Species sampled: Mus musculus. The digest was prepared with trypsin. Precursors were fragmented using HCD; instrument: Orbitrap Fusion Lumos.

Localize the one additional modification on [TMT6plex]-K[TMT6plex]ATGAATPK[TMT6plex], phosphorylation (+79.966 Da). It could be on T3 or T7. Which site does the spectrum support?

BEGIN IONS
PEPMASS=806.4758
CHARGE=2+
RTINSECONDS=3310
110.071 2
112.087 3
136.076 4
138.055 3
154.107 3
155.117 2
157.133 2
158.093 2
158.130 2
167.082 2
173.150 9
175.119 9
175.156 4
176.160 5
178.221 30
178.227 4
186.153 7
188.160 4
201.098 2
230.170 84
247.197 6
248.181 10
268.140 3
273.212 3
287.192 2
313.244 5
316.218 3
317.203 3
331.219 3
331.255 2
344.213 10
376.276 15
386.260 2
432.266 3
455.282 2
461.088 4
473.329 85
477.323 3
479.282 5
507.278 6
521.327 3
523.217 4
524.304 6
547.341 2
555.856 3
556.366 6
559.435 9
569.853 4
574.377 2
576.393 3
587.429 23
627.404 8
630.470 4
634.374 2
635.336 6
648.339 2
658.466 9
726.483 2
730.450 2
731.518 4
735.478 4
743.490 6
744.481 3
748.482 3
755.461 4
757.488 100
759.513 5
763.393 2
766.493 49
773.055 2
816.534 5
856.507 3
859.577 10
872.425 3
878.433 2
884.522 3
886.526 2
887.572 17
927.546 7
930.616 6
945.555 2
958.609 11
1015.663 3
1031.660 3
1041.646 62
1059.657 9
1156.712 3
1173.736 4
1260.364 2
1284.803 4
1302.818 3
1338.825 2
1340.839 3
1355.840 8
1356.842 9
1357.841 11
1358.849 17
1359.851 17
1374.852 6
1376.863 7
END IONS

T7, not T3, is consistent with b3 at 759.513, b5 at 887.572 and b6 at 958.609. The answer is T7, corresponding to [TMT6plex]-K[TMT6plex]ATGAAT[Phospho]PK[TMT6plex].

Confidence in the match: confident
Assignments: tag ion at 230.17; y1 at 376.28; y2 at 473.33; b7-98^2 at 521.33; y3-98 at 556.37; a1 at 559.44; b8-98^2 at 569.85; b1 at 587.43; y4-98 at 627.40; a2 at 630.47; b2 at 658.47; a3 at 731.52; y6-98 at 755.46; p-98^2 at 757.49; b3 at 759.51; b4 at 816.53; y7-98 at 856.51; a5 at 859.58; b5 at 887.57; y8-98 at 927.55; a6 at 930.62; b6 at 958.61; b7-98 at 1041.65